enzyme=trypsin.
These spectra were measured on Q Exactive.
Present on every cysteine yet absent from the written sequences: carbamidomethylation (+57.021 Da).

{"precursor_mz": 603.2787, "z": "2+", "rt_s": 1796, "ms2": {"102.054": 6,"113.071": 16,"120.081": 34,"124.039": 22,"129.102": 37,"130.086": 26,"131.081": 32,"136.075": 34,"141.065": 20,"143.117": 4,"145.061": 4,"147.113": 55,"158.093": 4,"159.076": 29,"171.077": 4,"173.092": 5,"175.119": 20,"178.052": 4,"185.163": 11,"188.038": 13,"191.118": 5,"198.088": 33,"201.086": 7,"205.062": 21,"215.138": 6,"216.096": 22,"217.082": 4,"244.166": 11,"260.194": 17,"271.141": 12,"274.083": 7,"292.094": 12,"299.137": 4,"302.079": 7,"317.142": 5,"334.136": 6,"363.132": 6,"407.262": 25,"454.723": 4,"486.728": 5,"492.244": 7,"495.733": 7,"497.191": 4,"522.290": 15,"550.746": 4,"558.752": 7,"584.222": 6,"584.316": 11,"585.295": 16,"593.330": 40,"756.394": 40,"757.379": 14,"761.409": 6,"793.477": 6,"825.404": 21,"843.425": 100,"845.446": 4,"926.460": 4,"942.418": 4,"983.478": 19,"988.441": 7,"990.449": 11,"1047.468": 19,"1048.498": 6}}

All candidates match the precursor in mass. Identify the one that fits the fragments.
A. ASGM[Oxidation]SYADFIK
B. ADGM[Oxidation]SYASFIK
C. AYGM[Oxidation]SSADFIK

Option A.

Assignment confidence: confident
Peak labels:
147.113 → y1+ +K
260.194 → y2+ +I
407.262 → y3+ +F
522.290 → y4+ +D
593.330 → y5+ +A
756.394 → y6+ +Y
843.425 → y7+ +S
990.449 → y8+ +M[Oxidation]
495.733 → y8++
1047.468 → y9+ +G
159.076 → b2+ +AS
216.096 → b3+ +G
363.132 → b4+ +M[Oxidation]
129.102 → y1-H2O+
130.086 → y1-NH3+
825.404 → y7-H2O+
926.460 → y8-CH4SO+
486.728 → y8-H2O++
983.478 → y9-CH4SO+
558.752 → y10-H2O++
141.065 → b2-H2O+
198.088 → b3-H2O+
131.081 → a2+
145.061 → int SG
205.062 → int GM[Oxidation]
274.083 → int SGM[Oxidation]-H2O
292.094 → int SGM[Oxidation]
334.136 → int ADF
120.081 → Imm-F
136.075 → Imm-Y